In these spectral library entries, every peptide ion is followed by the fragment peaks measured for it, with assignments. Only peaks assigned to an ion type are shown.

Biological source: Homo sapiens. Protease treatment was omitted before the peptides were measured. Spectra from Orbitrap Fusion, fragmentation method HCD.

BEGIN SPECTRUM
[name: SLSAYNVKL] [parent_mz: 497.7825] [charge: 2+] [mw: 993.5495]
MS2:
(84.081, 15) <immonium K-NH3> | (86.096, 56) <immonium L/I> |
(87.055, 9) <immonium N> | (131.081, 10) <int(SA-CO)> |
(132.102, 14) <y1> | (136.076, 41) <immonium Y> |
(159.076, 9) <int(SA)> | (173.128, 100) <a2> |
(201.123, 34) <b2> | (260.197, 12) <y2> |
(278.114, 10) <int(YN)> | (488.776, 18) <precursor-H2O^2> |
(636.371, 10) <y5> | (707.408, 8) <y6> |
(794.440, 76) <y7>
END SPECTRUM
Match confidence: 99%

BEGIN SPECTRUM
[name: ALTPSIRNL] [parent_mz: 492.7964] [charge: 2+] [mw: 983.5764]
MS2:
(86.096, 92) <immonium L/I> | (132.102, 5) <y1> |
(157.134, 49) <a2> | (185.129, 46) <b2> |
(286.177, 26) <b3> | (350.211, 39) <y6^2> |
(391.730, 16) <y7-H2O^2> | (400.736, 32) <y7^2> |
(402.247, 7) <y3> | (448.274, 6) <y8-H2O^2> |
(483.791, 63) <precursor-H2O^2> | (515.331, 7) <y4> |
(602.362, 27) <y5> | (699.415, 100) <y6> |
(782.452, 12) <y7-H2O> | (800.462, 27) <y7>
END SPECTRUM
Match confidence: 99%

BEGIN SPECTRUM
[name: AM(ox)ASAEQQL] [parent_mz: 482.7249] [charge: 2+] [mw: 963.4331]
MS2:
(84.044, 86) <immonium E-H2O> | (86.096, 100) <immonium L/I> |
(101.071, 58) <immonium Q> | (102.055, 23) <immonium E> |
(132.102, 42) <y1> | (219.080, 41) <b2> |
(242.150, 33) <y2-H2O> | (243.134, 40) <y2-NH3> |
(260.160, 29) <y2> | (290.117, 26) <b3> |
(359.138, 21) <b4-H2O> | (371.192, 14) <y3-NH3> |
(377.149, 21) <b4> | (430.175, 23) <b5-H2O> |
(448.186, 27) <b5> | (474.211, 23) <precursor-NH3^2> |
(513.231, 14) <b6-CH4SO> | (559.219, 13) <b6-H2O> |
(577.229, 50) <b6> | (705.287, 39) <b7> |
(833.346, 43) <b8>
END SPECTRUM
Match confidence: 99%

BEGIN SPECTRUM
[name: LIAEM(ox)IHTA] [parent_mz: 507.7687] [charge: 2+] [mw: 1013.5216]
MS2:
(84.044, 5) <immonium E-H2O> | (86.096, 100) <immonium L/I> |
(110.071, 21) <immonium H> | (199.180, 65) <a2> |
(201.087, 3) <int(AE)> | (227.175, 32) <b2> |
(239.114, 5) <int(HT)> | (251.150, 3) <int(IH)> |
(298.213, 3) <b3> | (310.151, 12) <y3-H2O> |
(328.162, 13) <y3> | (348.122, 8) <int(AEM(ox))> |
(394.684, 6) <y7^2> | (498.760, 5) <precursor-H2O^2> |
(570.271, 5) <y5-H2O> | (588.280, 5) <y5> |
(653.323, 3) <y6-CH4SO> | (699.312, 7) <y6-H2O> |
(717.323, 10) <y6> | (724.361, 11) <y7-CH4SO> |
(770.350, 8) <y7-H2O> | (788.359, 84) <y7> |
(901.444, 6) <y8>
END SPECTRUM
Match confidence: 99%